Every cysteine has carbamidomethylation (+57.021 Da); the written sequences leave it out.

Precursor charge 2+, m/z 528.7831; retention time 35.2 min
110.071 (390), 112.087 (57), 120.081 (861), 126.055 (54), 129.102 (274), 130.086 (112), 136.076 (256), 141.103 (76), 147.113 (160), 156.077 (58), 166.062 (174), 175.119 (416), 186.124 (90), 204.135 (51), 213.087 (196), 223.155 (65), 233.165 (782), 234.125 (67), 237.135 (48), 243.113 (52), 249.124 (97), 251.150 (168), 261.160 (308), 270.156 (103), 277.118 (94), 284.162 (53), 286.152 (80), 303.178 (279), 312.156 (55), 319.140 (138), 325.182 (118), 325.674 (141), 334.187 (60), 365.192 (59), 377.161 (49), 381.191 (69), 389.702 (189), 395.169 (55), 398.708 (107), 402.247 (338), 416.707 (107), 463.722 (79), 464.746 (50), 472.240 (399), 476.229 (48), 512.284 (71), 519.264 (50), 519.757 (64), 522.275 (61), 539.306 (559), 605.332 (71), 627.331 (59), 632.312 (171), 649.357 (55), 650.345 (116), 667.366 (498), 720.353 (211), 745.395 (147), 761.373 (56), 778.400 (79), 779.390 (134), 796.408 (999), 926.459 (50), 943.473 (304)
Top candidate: LFEQHVQR
Match probability: 99%
Also possible: none
Modifications: none; Chemical formula: C47H73N15O13; From protein: E2 NEDD8-conjugating enzyme (692934, Q2F5S2); Species: Bombyx mori; Measured neutral mass: 1055.552 Da; Order taken from the database: none
Fragment assignments: 175.12 [y1 +R], 303.18 [y2 +Q], 402.25 [y3 +V], 539.31 [y4 +H], 270.16 [y4 2+], 667.37 [y5 +Q], 334.19 [y5 2+], 796.41 [y6 +E], 398.71 [y6 2+], 943.47 [y7 +F], 472.24 [y7 2+], 261.16 [b2 +LF], 286.15 [y2-NH3], 522.28 [y4-NH3], 650.35 [y5-NH3], 325.67 [y5-NH3 2+], 778.40 [y6-H2O], 779.39 [y6-NH3], 389.70 [y6-H2O 2+], 926.46 [y7-NH3], 463.72 [y7-NH3 2+], 233.17 [a2], 237.14 [internal-HV], 249.12 [internal-FE-CO], 277.12 [internal-FE], 365.19 [internal-QHV], 395.17 [internal-EQH], 110.07 [immonium H], 112.09 [immonium R-NH3], 120.08 [immonium F]

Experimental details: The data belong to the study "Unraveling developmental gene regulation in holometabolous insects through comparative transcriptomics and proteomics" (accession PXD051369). The specimen is from Bombyx mori. Recorded for this sample: material: whole animal; time: egg, freshly laid (white); stage: egg. The protease used was trypsin. Fragmentation: HCD; instrument: Orbitrap Exploris 480.